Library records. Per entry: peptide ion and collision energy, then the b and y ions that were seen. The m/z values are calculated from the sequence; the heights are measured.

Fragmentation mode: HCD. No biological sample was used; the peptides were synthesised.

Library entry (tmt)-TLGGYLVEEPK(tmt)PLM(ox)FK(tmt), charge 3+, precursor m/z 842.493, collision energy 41
-----
(331.22,65) <b1>
(376.28,42) <y1>
(444.30,31) <b2>
(501.32,22) <b3>
(523.34,35) <y2>
(558.34,44) <b4>
(667.92,5) <y7++>
(670.38,4) <y3>
(721.41,100) <b5>
(823.48,35) <b11++>
(834.49,85) <b6>
(872.01,2) <b12++>
(880.52,14) <y5>
(928.55,6) <b13++>
(933.56,49) <b7>
(1062.60,46) <b8>
(1191.65,42) <b9>
(1288.70,4) <b10>
-----

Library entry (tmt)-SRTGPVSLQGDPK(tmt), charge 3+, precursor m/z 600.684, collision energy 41
-----
(237.17,7) <y2++>
(317.20,6) <b1>
(364.72,3) <b5++>
(376.28,13) <y1>
(414.25,4) <b6++>
(443.76,10) <y6++>
(457.77,15) <b7++>
(473.33,100) <y2>
(514.31,6) <b8++>
(578.34,11) <b9++>
(588.36,2) <y3>
(606.85,3) <b10++>
(631.37,1) <b4>
(645.38,7) <y4>
(664.36,25) <b11++>
(728.43,1) <b5>
(773.44,4) <y5>
(827.49,2) <b6>
(886.52,5) <y6>
(914.53,6) <b7>
(973.55,2) <y7>
(1027.61,3) <b8>
(1155.67,1) <b9>
(1327.72,9) <b11>
-----

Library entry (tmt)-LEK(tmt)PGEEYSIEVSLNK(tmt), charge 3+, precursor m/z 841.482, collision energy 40
-----
(343.25,33) <b1>
(376.28,78) <y1>
(415.28,21) <b3++>
(472.30,45) <b2>
(490.32,87) <y2>
(492.32,10) <b5++>
(556.84,42) <b6++>
(603.40,31) <y3>
(621.36,79) <b7++>
(690.43,80) <y4>
(702.89,54) <b8++>
(746.41,100) <b9++>
(789.50,42) <y5>
(802.95,24) <b10++>
(829.55,30) <b3>
(867.47,59) <b11++>
(917.01,9) <b12++>
(918.55,40) <y6>
(960.52,5) <b13++>
(1031.63,12) <y7>
(1112.67,10) <b6>
(1118.66,16) <y8>
(1241.71,12) <b7>
(1281.73,6) <y9>
(1404.78,5) <b8>
(1491.81,5) <b9>
(1693.88,6) <y13>
-----

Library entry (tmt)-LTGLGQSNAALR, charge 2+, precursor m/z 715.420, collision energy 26
-----
(175.12,65) <y1>
(343.25,92) <b1>
(430.28,12) <y4>
(444.30,39) <b2>
(501.32,20) <b3>
(614.41,43) <b4>
(671.43,14) <b5>
(799.49,15) <b6>
(816.43,40) <y8>
(929.52,13) <y9>
(986.54,48) <y10>
(1071.60,12) <b9>
(1087.59,100) <y11>
(1142.64,28) <b10>
(1255.72,42) <b11>
-----

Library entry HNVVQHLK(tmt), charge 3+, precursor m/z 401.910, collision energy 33
-----
(252.11,30) <b2>
(313.71,33) <y3++>
(351.18,25) <b3>
(358.19,13) <b6++>
(376.28,100) <y1>
(427.28,6) <y5++>
(450.25,24) <b4>
(489.36,84) <y2>
(533.83,9) <y7++>
(578.30,34) <b5>
(626.42,24) <y3>
(715.36,4) <b6>
(754.48,6) <y4>
-----

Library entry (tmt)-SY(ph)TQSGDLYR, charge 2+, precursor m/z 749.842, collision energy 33
-----
(175.12,57) <y1>
(317.20,12) <b1>
(338.18,12) <y2>
(451.27,100) <y3>
(560.23,5) <b2>
(566.29,4) <y4>
(623.31,8) <y5>
(661.28,5) <b3>
(789.34,11) <b4>
(838.41,3) <y7>
(876.37,3) <b5>
(933.39,3) <b6>
(939.45,3) <y8>
(1048.42,45) <b7>
(1161.50,11) <b8>
(1182.48,3) <y9>
(1324.57,10) <b9>
-----

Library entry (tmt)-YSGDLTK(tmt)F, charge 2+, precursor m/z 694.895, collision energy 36
-----
(166.09,14) <y1>
(393.23,32) <b1>
(480.27,13) <b2>
(523.34,27) <y2>
(537.29,8) <b3>
(612.36,25) <b7++>
(624.39,22) <y3>
(652.31,100) <b4>
(737.48,49) <y4>
(765.40,23) <b5>
(852.50,9) <y5>
(866.45,25) <b6>
(909.52,15) <y6>
(996.56,45) <y7>
-----

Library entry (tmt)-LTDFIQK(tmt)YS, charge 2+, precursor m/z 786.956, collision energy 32
-----
(343.25,41) <b1>
(444.30,13) <b2>
(559.33,100) <b3>
(626.37,24) <y3>
(652.90,76) <b7++>
(706.40,33) <b4>
(734.43,72) <b8++>
(754.43,37) <y4>
(819.48,36) <b5>
(867.51,19) <y5>
(947.54,27) <b6>
(1014.58,77) <y6>
(1129.61,22) <y7>
(1230.66,54) <y8>
-----

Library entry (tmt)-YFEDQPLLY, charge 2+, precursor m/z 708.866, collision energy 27
-----
(182.08,3) <y1>
(295.17,9) <y2>
(540.30,3) <b2>
(669.34,7) <b3>
(784.37,11) <b4>
(912.43,100) <b5>
(1009.48,2) <b6>
(1122.57,32) <b7>
(1235.65,2) <b8>
-----

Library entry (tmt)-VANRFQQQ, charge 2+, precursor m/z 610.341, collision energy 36
-----
(147.08,69) <y1>
(275.14,18) <y2>
(329.24,63) <b1>
(335.71,24) <b4++>
(400.28,35) <b2>
(473.28,52) <b6++>
(514.32,23) <b3>
(537.31,67) <b7++>
(817.49,10) <b5>
(820.41,15) <y6>
(891.44,100) <y7>
(1073.61,10) <b7>
-----

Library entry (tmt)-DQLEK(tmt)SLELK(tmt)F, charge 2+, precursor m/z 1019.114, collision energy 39
-----
(345.20,100) <b1>
(473.26,65) <b2>
(523.34,55) <y2>
(586.34,43) <b3>
(636.43,43) <y3>
(636.88,7) <b7++>
(661.93,17) <y7++>
(701.40,27) <b8++>
(715.38,63) <b4>
(765.47,21) <y4>
(782.99,7) <y9++>
(847.02,26) <y10++>
(878.55,16) <y5>
(936.57,23) <b10++>
(965.59,35) <y6>
(1072.64,37) <b5>
(1159.67,26) <b6>
(1272.76,16) <b7>
(1322.84,7) <y7>
(1401.80,37) <b8>
(1514.88,16) <b9>
-----